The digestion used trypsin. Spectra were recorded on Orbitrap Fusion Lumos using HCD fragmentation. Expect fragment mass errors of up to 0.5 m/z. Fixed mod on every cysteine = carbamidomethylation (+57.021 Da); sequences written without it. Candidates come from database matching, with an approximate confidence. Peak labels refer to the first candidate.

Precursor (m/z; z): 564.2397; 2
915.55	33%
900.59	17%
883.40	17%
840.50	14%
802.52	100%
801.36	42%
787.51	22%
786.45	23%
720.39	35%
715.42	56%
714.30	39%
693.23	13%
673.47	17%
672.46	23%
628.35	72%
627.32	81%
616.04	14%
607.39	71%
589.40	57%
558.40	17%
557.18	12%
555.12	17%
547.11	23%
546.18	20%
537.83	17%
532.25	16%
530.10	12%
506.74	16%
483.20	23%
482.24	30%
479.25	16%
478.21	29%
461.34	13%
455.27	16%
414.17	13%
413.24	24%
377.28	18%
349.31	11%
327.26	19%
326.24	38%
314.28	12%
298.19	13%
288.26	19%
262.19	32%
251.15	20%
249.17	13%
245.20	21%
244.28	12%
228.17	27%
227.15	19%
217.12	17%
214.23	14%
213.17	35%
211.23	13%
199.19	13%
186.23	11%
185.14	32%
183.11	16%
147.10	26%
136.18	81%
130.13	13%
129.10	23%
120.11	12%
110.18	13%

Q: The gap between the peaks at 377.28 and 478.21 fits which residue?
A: Gap: 100.93 | Match: threonine (T) | Residue mass: 101.05

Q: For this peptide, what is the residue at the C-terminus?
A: The residue is lysine (K).

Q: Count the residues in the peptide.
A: A total of 9 residues.

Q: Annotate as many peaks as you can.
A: 129.10 -> y1-H2O, 136.18 -> immonium Y, 147.10 -> y1, 217.12 -> a2, 227.15 -> b2-H2O, 245.20 -> b2, 262.19 -> y2, 377.28 -> y3, 478.21 -> y4, 607.39 -> y5, 720.39 -> y6, 883.40 -> y7

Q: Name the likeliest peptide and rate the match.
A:
1. EDYIETDDK (confidence 99%)

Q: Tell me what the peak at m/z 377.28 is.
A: The peak at m/z 377.28 comes from y3, that is, the last 3 residues (DDK), charge 1+.

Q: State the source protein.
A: Serine/threonine-protein kinase LMTK2 (LMTK2, Q8IWU2, Homo sapiens), residues 293 to 301.